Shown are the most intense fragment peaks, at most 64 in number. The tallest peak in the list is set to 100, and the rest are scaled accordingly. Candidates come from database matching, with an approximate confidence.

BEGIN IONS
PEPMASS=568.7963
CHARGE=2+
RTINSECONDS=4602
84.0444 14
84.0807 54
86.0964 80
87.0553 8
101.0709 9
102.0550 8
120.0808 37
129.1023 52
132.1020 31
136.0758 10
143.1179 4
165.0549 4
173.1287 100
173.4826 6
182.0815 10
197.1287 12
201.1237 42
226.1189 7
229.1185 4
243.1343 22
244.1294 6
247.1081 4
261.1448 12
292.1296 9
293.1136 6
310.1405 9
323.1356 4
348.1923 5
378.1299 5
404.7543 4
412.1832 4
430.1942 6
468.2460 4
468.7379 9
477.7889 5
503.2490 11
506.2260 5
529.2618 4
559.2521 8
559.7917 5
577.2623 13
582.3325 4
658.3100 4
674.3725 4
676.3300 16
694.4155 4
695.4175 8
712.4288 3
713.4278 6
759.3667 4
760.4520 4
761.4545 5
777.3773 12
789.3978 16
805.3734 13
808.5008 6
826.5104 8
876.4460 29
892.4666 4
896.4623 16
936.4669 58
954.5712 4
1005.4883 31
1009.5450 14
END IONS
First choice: SLFDDKAVEI, 99%
Mass error: +1.7 ppm | Explained intensity: 66% | Cleavages seen: 6 of 9 | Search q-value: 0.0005 | Neutral mass: 1135.578 Da | Order not fixed by the main ion series: S1-L2, D5-A7
Annotated peaks: 132.1020 (y1), 261.1448 (y2), 674.3725 (y6), 789.3978 (y7), 936.4669 (y8), 468.7379 (y8++), 201.1237 (b2), 348.1923 (b3), 777.3773 (b7), 876.4460 (b8), 1005.4883 (b9), 503.2490 (b9++), 243.1343 (y2-H2O), 759.3667 (b7-H2O), 173.1287 (a2), 559.7917 (precursor-H2O++), 229.1185 (VE internal), 244.1294 (DK internal), 378.1299 (FDD internal), 430.1942 (DDKA internal), 506.2260 (FDDK internal), 84.0444 (immonium E-H2O), 84.0807 (immonium K-NH3), 86.0964 (immonium L/I), 102.0550 (immonium E), 120.0808 (immonium F)

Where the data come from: Sample species: Homo sapiens. Recorded for this sample: run type: fraction series; strain: SK-N-MC expressing HLA-A*02:01; material: cells; health: Ewing sarcoma; treatment: interferon gamma; dose: 100 IU/mL; time: 24 h; extract: HLA class I peptides (bb7.2 immunoprecipitation); fraction: 4. Which protease was used? None; the peptides were measured undigested. The spectra come from Orbitrap Fusion, and fragmentation was by HCD.